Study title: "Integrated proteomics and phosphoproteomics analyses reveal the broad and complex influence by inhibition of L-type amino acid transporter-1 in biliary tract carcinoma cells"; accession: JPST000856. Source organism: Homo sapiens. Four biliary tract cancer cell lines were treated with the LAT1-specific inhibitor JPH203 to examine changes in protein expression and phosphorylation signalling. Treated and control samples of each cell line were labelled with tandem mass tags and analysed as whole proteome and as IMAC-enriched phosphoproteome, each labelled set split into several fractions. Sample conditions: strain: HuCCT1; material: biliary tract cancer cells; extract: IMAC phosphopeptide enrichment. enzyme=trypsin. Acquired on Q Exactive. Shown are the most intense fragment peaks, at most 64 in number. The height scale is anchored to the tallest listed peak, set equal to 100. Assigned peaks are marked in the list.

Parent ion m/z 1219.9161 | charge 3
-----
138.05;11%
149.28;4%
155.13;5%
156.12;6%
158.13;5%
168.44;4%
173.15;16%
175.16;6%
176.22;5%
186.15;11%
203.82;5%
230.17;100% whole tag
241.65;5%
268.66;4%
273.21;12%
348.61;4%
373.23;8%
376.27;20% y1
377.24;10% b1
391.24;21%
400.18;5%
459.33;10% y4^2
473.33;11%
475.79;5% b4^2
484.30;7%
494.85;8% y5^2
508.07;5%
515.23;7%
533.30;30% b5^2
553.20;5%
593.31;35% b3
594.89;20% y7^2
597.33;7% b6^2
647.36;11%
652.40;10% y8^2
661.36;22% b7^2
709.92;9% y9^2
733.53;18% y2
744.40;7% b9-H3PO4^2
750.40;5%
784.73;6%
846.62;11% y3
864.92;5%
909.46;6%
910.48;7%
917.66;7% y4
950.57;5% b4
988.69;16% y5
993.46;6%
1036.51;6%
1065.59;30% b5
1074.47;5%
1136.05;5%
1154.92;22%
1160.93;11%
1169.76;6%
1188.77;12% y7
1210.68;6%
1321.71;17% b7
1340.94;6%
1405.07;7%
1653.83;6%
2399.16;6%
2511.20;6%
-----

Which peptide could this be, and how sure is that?
[TMT6plex]-FTDK[TMT6plex]DQQPS[Phospho]GS[Phospho]EGEDDDAEAALK[TMT6plex]K[TMT6plex]
Match confidence: firm
Competing matches: -

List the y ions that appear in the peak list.
y1, y2, y3, y4, y5, y7, y8 and y9.

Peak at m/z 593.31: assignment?
At m/z 593.31: b3, corresponding to the first 3 residues (FTD), charge 1+.

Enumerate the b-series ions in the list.
b1, b3, b4, b5, b6 and b7.